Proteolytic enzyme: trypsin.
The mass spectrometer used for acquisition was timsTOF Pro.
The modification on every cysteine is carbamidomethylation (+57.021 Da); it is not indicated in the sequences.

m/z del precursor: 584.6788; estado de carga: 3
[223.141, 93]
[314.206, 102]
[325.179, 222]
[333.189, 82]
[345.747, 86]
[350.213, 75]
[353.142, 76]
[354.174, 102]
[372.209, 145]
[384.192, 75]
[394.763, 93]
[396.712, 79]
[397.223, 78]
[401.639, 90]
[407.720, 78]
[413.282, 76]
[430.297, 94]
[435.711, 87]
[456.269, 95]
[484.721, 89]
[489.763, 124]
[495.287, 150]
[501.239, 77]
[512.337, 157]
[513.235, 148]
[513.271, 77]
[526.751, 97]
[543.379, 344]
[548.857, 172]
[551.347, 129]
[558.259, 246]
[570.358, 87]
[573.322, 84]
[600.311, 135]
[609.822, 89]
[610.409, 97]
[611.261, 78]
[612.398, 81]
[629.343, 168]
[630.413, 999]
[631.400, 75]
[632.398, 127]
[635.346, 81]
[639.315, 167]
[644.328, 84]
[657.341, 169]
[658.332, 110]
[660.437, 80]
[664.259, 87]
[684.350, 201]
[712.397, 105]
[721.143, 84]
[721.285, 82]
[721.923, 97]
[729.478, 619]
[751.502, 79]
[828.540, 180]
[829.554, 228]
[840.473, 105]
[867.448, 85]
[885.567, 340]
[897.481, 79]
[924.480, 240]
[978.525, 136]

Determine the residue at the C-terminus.
Lysine (K).

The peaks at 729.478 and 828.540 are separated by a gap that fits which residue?
Gap of 99.062 observed, consistent with residue mass 99.068 for valine (V).

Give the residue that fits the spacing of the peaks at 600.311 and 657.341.
A residue mass of 57.021, that of glycine (G), matches the observed gap of 57.030.

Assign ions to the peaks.
430.30 [y4], 543.38 [y5], 630.41 [y6], 729.48 [y7], 828.54 [y8], 885.57 [y9], 600.31 [b6], 657.34 [b7], 924.48 [b10], 612.40 [y6-H2O], 712.40 [y15-NH3++], 639.32 [b7-H2O], 314.21 [internal SLL]

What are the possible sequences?
#1 VLVCGAGPIGVVSLLVAK 0.99

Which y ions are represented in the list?
y4, y5, y6, y7, y8 and y9.

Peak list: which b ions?
b6, b7 and b10.

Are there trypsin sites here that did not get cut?
No site was missed.

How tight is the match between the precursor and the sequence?
The m/z calculates to 584.6866, so the error is -13.3 ppm.